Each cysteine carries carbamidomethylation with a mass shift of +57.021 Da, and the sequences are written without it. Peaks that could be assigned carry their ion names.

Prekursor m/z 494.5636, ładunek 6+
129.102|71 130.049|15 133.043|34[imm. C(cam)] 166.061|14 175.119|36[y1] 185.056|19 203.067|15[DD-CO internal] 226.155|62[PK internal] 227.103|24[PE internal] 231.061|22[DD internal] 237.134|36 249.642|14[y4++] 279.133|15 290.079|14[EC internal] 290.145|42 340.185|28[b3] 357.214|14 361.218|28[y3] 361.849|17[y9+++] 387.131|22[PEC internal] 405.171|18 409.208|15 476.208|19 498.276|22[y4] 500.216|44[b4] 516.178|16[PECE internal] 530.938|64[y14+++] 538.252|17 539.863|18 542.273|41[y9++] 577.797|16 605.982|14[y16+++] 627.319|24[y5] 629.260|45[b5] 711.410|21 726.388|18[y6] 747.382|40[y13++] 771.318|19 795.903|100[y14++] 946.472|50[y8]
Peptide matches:
#1 LPECEADDGCPKPPEIAHGYVEHSVR (prob. 99%)
PTMs: only the fixed ones
Intensity explained: 68%
Backbone bonds with an ion: 13 of 25
Source protein: Haptoglobin (HP, P00738)
Position in protein: 83-108
Precursor neutral mass: 2961.338 Da

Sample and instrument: Organism(s): Homo sapiens. Sample conditions: material: L-PRF conditioned medium; extract: conditioned medium, 3 kDa ultrafiltration. Cleaved with trypsin. MS/MS on LTQ Orbitrap Elite, fragmentation by HCD.